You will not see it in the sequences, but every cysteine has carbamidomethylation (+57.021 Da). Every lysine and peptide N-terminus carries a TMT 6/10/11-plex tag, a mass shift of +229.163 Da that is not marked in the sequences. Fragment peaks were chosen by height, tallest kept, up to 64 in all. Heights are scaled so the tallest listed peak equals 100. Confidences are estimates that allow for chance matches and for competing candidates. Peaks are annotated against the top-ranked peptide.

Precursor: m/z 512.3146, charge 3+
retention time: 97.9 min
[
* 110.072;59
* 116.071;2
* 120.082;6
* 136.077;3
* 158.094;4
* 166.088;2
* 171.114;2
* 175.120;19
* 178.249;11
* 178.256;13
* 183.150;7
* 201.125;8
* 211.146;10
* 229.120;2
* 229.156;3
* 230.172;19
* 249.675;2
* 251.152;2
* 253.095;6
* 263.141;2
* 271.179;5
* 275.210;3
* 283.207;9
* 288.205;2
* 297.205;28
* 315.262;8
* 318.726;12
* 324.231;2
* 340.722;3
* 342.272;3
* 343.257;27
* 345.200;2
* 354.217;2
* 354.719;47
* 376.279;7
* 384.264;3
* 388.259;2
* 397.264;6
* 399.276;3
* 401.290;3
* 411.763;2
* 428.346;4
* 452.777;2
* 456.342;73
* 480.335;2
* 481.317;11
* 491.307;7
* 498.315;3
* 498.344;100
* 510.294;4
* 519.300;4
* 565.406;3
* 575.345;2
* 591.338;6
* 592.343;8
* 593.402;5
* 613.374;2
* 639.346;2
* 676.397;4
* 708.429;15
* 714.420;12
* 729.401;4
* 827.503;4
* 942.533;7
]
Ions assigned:
175.120	y1
288.205	y2
401.290	y3
498.344	y4
249.675	y4 2+
613.374	y5
714.420	y6
827.503	y7
942.533	y8
343.257	b1
456.342	b2
593.402	b3
297.205	b3 2+
708.429	b4
354.719	b4 2+
519.300	b7 2+
158.094	y1-NH3
271.179	y2-NH3
384.264	y3-NH3
480.335	y4-H2O
481.317	y4-NH3
452.777	b6-H2O 2+
510.294	b7-H2O 2+
315.262	a1
428.346	a2
565.406	a3
183.150	PL-CO internal
201.125	DI-CO internal
211.146	PL internal
229.120	DI internal
251.152	LH internal
253.095	HD internal
324.231	PLI internal
110.072	imm. H
230.172	tag ion
Possible peptides:
1) ILHDITDPLIR, very strong
PTMs: only the fixed ones; Calculated monoisotopic mass: 1533.9082 Da; Precursor error: +9.0 ppm; Intensity explained: 79%; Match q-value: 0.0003; From protein: YggT family protein (Dhaf_4045, B8FT39); Species: Desulfitobacterium hafniense; Order taken from the database: none

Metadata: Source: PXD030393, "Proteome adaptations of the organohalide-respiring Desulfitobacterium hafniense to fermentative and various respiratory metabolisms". The sample was prepared from Desulfitobacterium hafniense DCB-2. Sample details: strain: DCB-2; material: cells; extract: OFF-Gel peptide fraction; fraction: 04. Protease: trypsin. Recorded with HCD fragmentation (instrument: Orbitrap Fusion Lumos).